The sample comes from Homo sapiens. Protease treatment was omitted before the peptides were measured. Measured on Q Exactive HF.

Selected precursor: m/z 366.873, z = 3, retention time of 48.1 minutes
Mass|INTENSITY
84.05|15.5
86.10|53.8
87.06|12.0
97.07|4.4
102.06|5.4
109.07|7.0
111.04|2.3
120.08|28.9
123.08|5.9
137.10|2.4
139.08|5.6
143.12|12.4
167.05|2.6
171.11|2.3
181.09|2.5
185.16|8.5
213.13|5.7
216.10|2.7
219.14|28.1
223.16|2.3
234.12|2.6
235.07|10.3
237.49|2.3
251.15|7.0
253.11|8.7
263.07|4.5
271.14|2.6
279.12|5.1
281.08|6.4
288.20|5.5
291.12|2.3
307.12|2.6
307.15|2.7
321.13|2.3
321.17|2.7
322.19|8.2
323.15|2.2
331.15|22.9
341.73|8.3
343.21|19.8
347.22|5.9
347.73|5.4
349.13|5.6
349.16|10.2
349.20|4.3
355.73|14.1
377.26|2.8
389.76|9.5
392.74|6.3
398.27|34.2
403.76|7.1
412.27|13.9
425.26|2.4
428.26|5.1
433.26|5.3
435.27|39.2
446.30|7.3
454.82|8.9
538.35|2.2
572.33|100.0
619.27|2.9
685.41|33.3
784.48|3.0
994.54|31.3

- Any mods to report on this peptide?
  The answer is no.

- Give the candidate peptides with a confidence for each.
  NEAVLHLRF (confidence 99%)

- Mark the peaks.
  572.33  y4
86.10  immonium L/I
435.27  y3
685.41  y5
120.08  immonium F
343.21  y5^2
84.05  immonium E-18
143.12  internal-AV-28
87.06  a1
322.19  y2
251.15  internal-LH
392.74  y6^2
102.06  immonium E
428.26  y7^2
784.48  y6
216.10  a2
171.11  internal-AV
223.16  internal-LH-28

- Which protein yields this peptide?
  F-box/WD repeat-containing protein 11 (FBXW11, Q9UKB1), residues 320 to 328.